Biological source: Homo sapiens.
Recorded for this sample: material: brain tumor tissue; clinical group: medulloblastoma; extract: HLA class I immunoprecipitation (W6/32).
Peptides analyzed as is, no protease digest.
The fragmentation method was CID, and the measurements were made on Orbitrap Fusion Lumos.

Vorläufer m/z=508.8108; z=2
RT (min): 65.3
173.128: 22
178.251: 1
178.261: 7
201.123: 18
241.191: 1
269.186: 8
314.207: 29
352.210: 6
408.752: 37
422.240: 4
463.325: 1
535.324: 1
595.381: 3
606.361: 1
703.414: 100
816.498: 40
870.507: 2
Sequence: SILPAIFQK
Probability correct: 0.99
Elemental formula: C49H81N11O12
Calculated monoisotopic mass: 1015.6066 Da
Matched intensity: 93%
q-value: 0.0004
Neutral mass: 1015.607 Da
Order not shown by the fragments: S1-I2, F7-Q8
Identified fragments:
173.128: 22 [a2]
178.251: 1 [n/a]
178.261: 7 [n/a]
201.123: 18 [b2]
241.191: 1 [n/a]
269.186: 8 [n/a]
314.207: 29 [b3]
352.210: 6 [y6²⁺]
408.752: 37 [y7²⁺]
422.240: 4 [y3]
463.325: 1 [n/a]
535.324: 1 [y4]
595.381: 3 [b6]
606.361: 1 [y5]
703.414: 100 [y6]
816.498: 40 [y7]
870.507: 2 [b8]